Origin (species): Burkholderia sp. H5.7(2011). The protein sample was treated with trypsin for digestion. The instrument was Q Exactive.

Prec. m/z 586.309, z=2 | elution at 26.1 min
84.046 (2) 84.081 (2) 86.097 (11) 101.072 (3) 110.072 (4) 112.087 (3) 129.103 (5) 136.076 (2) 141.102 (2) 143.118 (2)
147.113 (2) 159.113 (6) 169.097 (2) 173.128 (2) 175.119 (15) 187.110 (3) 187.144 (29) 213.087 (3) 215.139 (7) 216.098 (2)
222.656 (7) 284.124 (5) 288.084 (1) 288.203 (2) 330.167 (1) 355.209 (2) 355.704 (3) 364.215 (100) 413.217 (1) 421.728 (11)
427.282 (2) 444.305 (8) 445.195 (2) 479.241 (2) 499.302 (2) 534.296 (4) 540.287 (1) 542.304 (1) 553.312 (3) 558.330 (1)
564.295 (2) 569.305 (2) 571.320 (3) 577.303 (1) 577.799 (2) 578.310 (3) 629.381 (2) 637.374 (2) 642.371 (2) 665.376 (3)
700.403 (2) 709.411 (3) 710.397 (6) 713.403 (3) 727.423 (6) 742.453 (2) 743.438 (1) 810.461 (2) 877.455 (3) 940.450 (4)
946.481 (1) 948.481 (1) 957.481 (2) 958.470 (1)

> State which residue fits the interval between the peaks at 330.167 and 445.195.
Subtraction gives 115.028, which matches the residue mass of aspartate (D) (115.027).

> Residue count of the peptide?
Residues: 10.

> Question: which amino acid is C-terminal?
R (arginine).

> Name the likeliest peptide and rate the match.
TIDDPADLRR (prob. 99%)

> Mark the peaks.
364.215 y(6) 2+, 187.144 a(2), 175.119 y(1), 86.097 L/I immonium, 421.728 y(7) 2+, 444.305 y(3), 215.139 b(2), 710.397 y(6)-NH3, 727.423 y(6), 284.124 int. DPA, 940.450 y(8)-NH3, 709.411 y(6)-H2O, 355.704 y(6)-NH3 2+, 553.312 int. PADLR, 112.087 R-NH3 immonium, 213.087 int. DP, 141.102 int. PA-CO, 445.195 b(4), 957.481 y(8), 577.799 p-NH3 2+, 355.209 y(6)-H2O 2+, 169.097 int. PA, 479.241 y(8) 2+, 427.282 y(3)-NH3, 577.303 p-H2O 2+, 542.304 y(4)-NH3, 330.167 b(3), 413.217 y(7)-NH3 2+

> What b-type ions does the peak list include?
b2, b3 and b4.

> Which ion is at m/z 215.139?
The annotation at m/z 215.139 is b(2), which stands for the first 2 residues (TI), charge 1+.

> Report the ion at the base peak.
The signal at m/z 364.215 is annotated y(6) 2+: the last 6 residues (PADLRR), charge 2+.

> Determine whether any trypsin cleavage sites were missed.
Yes, 1; the enzyme did not cut after R9.